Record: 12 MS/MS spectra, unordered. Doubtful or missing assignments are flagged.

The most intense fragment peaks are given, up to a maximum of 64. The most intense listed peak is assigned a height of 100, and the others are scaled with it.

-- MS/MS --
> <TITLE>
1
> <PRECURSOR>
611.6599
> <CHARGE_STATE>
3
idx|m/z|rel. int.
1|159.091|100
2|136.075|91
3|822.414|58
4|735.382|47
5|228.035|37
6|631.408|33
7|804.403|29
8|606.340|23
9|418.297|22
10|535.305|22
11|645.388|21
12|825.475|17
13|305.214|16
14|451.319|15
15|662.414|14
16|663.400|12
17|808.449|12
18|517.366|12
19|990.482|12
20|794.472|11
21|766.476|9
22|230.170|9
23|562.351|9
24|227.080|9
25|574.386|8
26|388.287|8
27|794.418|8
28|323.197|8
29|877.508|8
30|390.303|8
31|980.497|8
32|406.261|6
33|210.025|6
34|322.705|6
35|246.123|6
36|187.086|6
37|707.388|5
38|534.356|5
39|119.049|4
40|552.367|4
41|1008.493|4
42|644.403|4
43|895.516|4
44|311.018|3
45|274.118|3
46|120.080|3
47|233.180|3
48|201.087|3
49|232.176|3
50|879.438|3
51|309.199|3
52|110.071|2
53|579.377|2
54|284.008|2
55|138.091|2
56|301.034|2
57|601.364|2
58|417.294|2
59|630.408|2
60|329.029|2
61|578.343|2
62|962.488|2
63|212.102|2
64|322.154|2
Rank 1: (tmtpro)-TEAESWYQT(-h2o)K(tmtpro) [0.80]
Measured neutral mass: 1831.958 Da
Annotated peaks:
mz,ion
136.075,immonium Y
159.091,immonium W
201.087,int(EA)
212.102,int(QT(-h2o))
246.123,int(SW-CO)
274.118,int(SW)
305.214,intact tag
322.705,y3-H2O++
323.197,y3-NH3++
406.261,b1
451.319,y1
534.356,y2
535.305,b2
578.343,a3
606.340,b3
644.403,y3-H2O
645.388,y3-NH3
662.414,y3
707.388,a4
735.382,b4
794.418,a5
804.403,b5-H2O
808.449,y4-NH3
822.414,b5
825.475,y4
980.497,a6
990.482,b6-H2O
1008.493,b6

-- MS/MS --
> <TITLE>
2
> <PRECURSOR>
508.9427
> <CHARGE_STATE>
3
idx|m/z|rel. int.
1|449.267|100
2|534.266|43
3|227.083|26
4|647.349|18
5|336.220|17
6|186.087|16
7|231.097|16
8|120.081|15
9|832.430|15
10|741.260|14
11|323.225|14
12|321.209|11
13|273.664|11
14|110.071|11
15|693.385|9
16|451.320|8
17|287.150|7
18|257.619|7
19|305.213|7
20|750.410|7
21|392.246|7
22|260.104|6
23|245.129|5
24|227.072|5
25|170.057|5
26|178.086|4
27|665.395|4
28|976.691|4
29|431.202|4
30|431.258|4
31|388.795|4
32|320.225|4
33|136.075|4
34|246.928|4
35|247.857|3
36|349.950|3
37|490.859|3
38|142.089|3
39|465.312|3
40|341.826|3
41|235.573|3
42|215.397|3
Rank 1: (tmtpro)-SGPFGQIFRPD [0.50]; or (tmtpro)-SGPFGQLFRPD [0.50]
Measured neutral mass: 1523.806 Da
Annotated peaks under the best match:
mz,ion
120.081,immonium F
186.087,int(GQ)
231.097,y2
245.129,int(PF)
305.213,intact tag
392.246,b1
431.258,b2-H2O
449.267,b2
534.266,y4
647.349,y5
665.395,a4
693.385,b4
750.410,b5
832.430,y7

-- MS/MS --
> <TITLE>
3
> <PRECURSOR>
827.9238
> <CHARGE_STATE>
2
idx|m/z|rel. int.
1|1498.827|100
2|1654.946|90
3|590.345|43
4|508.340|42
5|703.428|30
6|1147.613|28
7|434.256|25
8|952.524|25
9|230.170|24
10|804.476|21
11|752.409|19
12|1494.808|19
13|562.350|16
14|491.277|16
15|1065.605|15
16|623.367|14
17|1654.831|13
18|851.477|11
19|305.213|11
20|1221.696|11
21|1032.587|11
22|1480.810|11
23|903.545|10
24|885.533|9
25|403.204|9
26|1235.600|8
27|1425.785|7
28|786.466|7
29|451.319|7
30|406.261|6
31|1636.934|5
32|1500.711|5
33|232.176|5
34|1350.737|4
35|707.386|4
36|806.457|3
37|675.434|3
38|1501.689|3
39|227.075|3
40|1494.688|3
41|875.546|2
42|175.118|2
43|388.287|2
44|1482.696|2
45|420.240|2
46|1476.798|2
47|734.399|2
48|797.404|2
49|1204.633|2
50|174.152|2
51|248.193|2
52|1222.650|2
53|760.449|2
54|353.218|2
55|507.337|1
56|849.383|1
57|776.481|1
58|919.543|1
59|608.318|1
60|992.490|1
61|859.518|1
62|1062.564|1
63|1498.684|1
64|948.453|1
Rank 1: (tmtpro)-DTSVVLSMDNNR [0.80]
Measured neutral mass: 1653.833 Da
Annotated peaks:
mz,ion
175.118,y1
305.213,intact tag
403.204,y3
420.240,b1
608.318,b3
707.386,b4
806.457,b5
849.383,y7
919.543,b6
948.453,y8
1235.600,y11
1654.831,prec

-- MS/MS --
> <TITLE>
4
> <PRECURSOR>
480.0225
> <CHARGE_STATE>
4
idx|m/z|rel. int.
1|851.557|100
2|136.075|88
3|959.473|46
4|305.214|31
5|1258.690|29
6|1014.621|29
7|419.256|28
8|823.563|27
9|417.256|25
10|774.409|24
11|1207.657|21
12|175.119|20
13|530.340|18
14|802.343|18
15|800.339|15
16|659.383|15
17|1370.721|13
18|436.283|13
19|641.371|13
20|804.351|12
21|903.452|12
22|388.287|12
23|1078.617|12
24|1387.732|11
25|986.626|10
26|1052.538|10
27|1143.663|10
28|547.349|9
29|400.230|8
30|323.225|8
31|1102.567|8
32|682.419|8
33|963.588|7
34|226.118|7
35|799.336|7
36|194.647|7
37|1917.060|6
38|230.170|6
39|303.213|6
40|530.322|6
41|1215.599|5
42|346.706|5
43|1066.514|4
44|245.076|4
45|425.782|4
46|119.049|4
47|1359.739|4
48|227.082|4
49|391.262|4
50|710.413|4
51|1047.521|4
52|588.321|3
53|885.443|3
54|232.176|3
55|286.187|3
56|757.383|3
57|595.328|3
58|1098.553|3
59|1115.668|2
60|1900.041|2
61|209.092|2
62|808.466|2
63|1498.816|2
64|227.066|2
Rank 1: NK(tmtpro)YEDEINK(tmtpro)R [0.80]
Measured neutral mass: 1916.061 Da
Annotated peaks:
mz,ion
136.075,immonium Y
175.119,y1
305.214,intact tag
346.706,b3-H2O++
530.322,b2-NH3
547.349,b2
595.328,y7-H2O++
682.419,a3
710.413,b3
963.588,y5
1078.617,y6
1207.657,y7
1370.721,y8
1917.060,prec

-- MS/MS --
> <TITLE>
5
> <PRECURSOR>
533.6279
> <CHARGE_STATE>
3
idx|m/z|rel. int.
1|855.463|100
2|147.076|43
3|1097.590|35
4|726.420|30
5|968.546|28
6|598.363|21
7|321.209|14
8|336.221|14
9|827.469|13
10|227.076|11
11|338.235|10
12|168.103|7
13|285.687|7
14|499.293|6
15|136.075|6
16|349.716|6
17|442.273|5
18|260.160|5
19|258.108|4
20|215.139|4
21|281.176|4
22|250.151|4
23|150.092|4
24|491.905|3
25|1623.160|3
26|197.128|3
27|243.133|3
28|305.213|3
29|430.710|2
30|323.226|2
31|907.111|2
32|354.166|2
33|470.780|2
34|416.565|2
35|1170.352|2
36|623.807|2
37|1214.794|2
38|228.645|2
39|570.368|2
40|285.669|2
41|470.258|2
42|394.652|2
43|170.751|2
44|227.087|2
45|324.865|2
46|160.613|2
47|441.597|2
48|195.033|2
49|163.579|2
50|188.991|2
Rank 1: (tmtpro)-HGVQELEIELQ [0.99]
Measured neutral mass: 1597.862 Da
Annotated peaks:
mz,ion
147.076,y1
243.133,y2-NH3
250.151,b2++
258.108,int(QE)
260.160,y2
305.213,intact tag
442.273,b1
470.258,int(VQEL)
499.293,b2
570.368,a3
598.363,b3
726.420,b4
827.469,a5
855.463,b5
968.546,b6
1097.590,b7

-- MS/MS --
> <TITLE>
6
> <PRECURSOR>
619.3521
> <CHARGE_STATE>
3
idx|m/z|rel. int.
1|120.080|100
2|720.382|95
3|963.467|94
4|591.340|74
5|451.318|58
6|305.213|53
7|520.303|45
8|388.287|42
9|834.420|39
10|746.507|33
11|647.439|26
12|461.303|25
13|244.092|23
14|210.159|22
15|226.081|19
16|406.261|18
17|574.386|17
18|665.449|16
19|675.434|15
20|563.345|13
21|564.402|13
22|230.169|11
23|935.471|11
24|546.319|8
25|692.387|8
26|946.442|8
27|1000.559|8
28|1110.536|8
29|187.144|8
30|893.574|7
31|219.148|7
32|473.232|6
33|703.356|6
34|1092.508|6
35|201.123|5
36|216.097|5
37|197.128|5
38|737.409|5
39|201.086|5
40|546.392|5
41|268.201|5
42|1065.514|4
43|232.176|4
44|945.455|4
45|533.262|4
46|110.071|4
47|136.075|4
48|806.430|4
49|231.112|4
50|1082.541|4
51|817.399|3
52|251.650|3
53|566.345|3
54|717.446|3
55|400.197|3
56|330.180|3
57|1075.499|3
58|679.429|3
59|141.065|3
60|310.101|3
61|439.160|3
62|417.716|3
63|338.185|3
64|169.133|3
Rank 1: none found
Measured neutral mass: 1855.034 Da

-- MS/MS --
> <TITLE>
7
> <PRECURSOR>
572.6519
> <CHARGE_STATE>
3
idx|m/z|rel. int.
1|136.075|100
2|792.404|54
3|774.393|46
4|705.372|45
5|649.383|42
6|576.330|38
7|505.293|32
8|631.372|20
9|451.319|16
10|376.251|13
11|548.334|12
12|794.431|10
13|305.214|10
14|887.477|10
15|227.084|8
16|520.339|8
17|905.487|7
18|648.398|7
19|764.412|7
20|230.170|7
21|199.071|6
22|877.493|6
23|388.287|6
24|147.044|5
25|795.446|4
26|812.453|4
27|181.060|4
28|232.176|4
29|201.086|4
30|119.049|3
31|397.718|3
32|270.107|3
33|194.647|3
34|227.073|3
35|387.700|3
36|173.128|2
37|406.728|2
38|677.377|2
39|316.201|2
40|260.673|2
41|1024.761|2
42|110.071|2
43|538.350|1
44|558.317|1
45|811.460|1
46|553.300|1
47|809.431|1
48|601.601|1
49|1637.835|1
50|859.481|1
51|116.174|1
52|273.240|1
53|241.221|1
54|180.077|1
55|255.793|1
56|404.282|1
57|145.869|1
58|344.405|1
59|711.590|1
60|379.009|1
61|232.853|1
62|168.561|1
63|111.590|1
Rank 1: (tmtpro)-AEAESLYQS(-h2o)K(tmtpro) [0.90]
Measured neutral mass: 1714.934 Da
Annotated peaks:
mz,ion
136.075,immonium Y
201.086,int(EA)
260.673,y2++
305.214,intact tag
376.251,b1
397.718,y4-NH3++
451.319,y1
505.293,b2
520.339,y2
548.334,a3
558.317,b3-H2O
576.330,b3
631.372,y3-NH3
648.398,y3
677.377,a4
705.372,b4
764.412,a5
774.393,b5-H2O
792.404,b5
794.431,y4-NH3
811.460,y4
877.493,a6
887.477,b6-H2O
905.487,b6

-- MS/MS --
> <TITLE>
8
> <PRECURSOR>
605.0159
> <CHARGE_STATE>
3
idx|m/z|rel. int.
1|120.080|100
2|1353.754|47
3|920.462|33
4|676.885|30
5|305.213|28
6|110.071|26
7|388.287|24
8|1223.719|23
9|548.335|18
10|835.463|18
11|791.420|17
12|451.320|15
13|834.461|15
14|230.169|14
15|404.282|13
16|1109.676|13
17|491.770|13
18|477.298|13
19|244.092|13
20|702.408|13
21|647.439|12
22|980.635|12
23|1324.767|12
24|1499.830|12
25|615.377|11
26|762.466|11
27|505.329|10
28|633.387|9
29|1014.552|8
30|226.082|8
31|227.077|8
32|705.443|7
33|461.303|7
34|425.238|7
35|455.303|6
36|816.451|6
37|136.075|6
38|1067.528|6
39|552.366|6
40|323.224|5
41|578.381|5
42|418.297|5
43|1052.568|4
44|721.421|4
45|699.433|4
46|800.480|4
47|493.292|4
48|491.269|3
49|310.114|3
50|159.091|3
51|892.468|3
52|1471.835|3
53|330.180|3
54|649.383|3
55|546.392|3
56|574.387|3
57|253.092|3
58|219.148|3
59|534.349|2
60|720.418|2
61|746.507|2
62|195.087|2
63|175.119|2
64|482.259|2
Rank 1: (tmtpro)-TAAENEFVT(-h2o)LK(tmtpro) [0.80]
Measured neutral mass: 1812.026 Da
Annotated peaks:
mz,ion
120.080,immonium F
305.213,intact tag
330.180,int(FVT(-h2o))
451.320,y1
477.298,b2
546.392,y2-H2O
548.335,b3
647.439,y3
746.507,y4
791.420,b5
892.468,a6
920.462,b6
1067.528,b7

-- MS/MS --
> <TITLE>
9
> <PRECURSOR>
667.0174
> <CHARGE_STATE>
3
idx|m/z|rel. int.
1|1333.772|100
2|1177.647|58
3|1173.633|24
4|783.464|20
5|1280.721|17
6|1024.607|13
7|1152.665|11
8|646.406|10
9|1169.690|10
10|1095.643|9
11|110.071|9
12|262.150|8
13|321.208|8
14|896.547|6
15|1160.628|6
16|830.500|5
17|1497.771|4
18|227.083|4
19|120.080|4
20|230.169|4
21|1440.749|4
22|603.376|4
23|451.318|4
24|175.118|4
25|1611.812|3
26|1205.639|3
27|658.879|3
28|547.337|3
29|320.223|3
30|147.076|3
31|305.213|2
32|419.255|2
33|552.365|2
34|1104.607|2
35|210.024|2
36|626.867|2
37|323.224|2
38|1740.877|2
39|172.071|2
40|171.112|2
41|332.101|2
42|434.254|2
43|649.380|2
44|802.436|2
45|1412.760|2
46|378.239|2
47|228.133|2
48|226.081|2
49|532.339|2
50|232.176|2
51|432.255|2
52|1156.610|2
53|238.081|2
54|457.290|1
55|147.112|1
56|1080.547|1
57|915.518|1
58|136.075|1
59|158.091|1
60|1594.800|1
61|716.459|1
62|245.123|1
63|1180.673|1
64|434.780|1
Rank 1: (tmtpro)-EIVHIQAGQC(cam)GNQIGA [0.50]; or (tmtpro)-EIVHLQAGQC(cam)GNQIGA [0.50]
Measured neutral mass: 1998.030 Da
Annotated peaks under the best match:
mz,ion
110.071,immonium H
147.076,y2
305.213,intact tag
332.101,int(C(cam)GN)
434.254,b1
547.337,b2
646.406,b3
783.464,b4
896.547,b5
1024.607,b6
1095.643,b7
1152.665,b8
1280.721,b9
1412.760,a10
1440.749,b10
1497.771,b11
1594.800,b12-NH3
1611.812,b12

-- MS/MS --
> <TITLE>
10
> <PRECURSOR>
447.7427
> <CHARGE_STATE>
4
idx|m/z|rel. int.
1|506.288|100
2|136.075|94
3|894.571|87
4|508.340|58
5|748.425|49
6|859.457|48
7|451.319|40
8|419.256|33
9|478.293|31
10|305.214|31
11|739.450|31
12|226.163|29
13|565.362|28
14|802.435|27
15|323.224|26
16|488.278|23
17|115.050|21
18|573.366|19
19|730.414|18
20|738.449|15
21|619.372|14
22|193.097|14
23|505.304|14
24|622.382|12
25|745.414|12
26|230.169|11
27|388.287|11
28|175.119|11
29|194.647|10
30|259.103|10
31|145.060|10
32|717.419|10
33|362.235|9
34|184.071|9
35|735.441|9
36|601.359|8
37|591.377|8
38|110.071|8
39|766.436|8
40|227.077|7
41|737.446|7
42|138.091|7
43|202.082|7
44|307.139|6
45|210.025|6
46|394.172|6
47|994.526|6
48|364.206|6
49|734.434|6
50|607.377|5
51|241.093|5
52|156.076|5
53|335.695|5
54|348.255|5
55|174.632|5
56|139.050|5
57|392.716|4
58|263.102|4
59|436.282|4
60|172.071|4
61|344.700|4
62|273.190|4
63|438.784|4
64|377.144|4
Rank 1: (tmtpro)-GGSIS(-h2o)GGGYGSGGGK(tmtpro) [0.85]
Measured neutral mass: 1786.942 Da
Annotated peaks:
mz,ion
115.050,int(GG)
136.075,immonium Y
145.060,int(GS)
172.071,int(GGG)
184.071,int(S(-h2o)GG)
202.082,int(GSG)
226.163,y1++
241.093,int(S(-h2o)GGG)
259.103,int(GSGG)
305.214,intact tag
362.235,b1
419.256,b2
451.319,y1
478.293,a3
488.278,b3-H2O
506.288,b3
508.340,y2
565.362,y3
591.377,a4
601.359,b4-H2O
619.372,b4
622.382,y4
717.419,a6
745.414,b6
748.425,y6-H2O
766.436,y6
802.435,b7
859.457,b8

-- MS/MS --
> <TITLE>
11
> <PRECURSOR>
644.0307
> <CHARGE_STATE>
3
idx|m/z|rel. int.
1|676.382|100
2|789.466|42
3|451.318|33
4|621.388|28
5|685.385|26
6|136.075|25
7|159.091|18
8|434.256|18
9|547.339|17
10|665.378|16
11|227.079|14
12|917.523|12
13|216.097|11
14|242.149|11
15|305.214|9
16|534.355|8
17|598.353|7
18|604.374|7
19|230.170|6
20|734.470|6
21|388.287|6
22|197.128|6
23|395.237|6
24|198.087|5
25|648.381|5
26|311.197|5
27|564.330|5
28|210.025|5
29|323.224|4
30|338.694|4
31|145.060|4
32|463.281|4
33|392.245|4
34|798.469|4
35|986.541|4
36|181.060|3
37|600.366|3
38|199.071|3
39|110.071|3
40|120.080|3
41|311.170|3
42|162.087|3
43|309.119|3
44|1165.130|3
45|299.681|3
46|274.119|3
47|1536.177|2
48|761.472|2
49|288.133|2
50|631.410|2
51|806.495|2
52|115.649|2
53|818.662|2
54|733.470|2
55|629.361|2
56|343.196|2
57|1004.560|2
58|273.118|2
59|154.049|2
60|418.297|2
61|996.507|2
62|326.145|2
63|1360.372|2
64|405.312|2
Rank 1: (tmtpro)-EIELQSQLSM(ox)K(tmtpro) [0.99]
Measured neutral mass: 1929.070 Da
Annotated peaks:
mz,ion
198.087,int(QS-H2O)
216.097,int(QS)
242.149,int(LQ)
299.681,y2++
305.214,intact tag
311.197,y3-CH4SO++
343.196,y3++
434.256,b1
451.318,y1
534.355,y2-CH4SO
547.339,b2
598.353,y2
621.388,y3-CH4SO
648.381,a3
676.382,b3
685.385,y3
734.470,y4-CH4SO
761.472,a4
789.466,b4
798.469,y4
917.523,b5
986.541,b6-H2O
1004.560,b6

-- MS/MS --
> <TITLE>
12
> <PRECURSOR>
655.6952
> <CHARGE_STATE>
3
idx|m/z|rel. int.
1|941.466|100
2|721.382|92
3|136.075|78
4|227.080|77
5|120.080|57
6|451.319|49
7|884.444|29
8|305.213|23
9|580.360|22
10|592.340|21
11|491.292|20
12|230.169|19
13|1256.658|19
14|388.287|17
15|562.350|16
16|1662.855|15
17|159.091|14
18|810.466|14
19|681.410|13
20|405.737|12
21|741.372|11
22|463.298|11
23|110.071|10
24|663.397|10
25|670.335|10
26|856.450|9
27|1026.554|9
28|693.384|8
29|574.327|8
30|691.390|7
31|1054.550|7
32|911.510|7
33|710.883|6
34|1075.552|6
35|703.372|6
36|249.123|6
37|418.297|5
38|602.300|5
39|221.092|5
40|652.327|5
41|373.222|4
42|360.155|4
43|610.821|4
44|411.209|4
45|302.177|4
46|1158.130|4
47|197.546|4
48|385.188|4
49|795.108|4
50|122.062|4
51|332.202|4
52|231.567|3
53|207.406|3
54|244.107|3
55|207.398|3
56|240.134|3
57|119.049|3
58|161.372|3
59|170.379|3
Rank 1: (tmtpro)-WTEYGLTFT(-h2o)EK(tmtpro) [0.70]; or (tmtpro)-WTEYGLT(-h2o)FTEK(tmtpro) [0.05]
Measured neutral mass: 1964.064 Da
Annotated peaks under the best match:
mz,ion
120.080,immonium F
136.075,immonium Y
159.091,immonium W
221.092,int(YG)
249.123,int(TF)
305.213,intact tag
332.202,y3++
360.155,int(FT(-h2o)E)
405.737,y4++
451.319,y1
463.298,a1
491.292,b1
562.350,y2-H2O
574.327,b2-H2O
580.360,y2
592.340,b2
663.397,y3
693.384,a3
703.372,b3-H2O
721.382,b3
810.466,y4
856.450,a4
884.444,b4
911.510,y5
941.466,b5
1026.554,a6
1054.550,b6

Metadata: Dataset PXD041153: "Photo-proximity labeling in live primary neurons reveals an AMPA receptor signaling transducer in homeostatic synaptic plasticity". The sample is from Rattus norvegicus. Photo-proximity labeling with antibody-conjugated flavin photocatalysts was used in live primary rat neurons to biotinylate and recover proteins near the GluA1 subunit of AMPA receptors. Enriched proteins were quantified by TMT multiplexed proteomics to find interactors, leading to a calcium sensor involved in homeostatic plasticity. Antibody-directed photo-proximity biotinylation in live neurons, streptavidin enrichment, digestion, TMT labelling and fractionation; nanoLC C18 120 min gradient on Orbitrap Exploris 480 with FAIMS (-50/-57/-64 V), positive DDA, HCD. The sample was digested using trypsin. Recorded on Orbitrap Exploris 480. Processing: isotope clusters collapsed and converted to charge 1; other peaks left as measured.